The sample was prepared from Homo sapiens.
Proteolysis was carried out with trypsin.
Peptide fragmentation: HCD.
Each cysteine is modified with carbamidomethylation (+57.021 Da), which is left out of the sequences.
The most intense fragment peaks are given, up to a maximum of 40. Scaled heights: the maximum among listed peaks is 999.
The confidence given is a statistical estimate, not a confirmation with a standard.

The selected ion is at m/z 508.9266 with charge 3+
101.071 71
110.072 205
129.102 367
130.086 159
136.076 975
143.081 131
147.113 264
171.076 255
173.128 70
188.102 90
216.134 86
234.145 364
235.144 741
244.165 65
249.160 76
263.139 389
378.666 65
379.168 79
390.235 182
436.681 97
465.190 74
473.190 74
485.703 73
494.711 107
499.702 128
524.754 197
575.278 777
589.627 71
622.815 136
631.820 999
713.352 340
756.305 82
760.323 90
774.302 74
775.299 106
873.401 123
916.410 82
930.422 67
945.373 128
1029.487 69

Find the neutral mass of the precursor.
Computed: 1523.758 Da. Method: (m/z − 1.00728) × 3.

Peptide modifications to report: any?
Yes. Mods: deamidation on N11.

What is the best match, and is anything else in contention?
VYITGGRGSEN[+0.9840]GVSK
ID confidence: 0.95

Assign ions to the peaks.
129.102 (y1-H2O); 130.086 (y1-NH3); 136.076 (Y immonium); 147.113 (y1); 216.134 (y2-H2O); 234.145 (y2); 235.144 (a2); 263.139 (b2); 390.235 (y4); 524.754 (y11++); 575.278 (y12++); 622.815 (y13-H2O++); 631.820 (y13++); 713.352 (y14++)

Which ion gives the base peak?
m/z 631.820 is labelled y13++, which refers to the last 13 residues (ITGGRGSENGVSK), charge 2+.

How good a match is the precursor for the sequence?
Theory gives m/z 508.9266; the error is then 0.0 ppm.

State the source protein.
Ectoderm-neural cortex protein 1 (ENC1, O14682), residues 342 to 356.

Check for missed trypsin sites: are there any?
Count: 1. Location: after R7.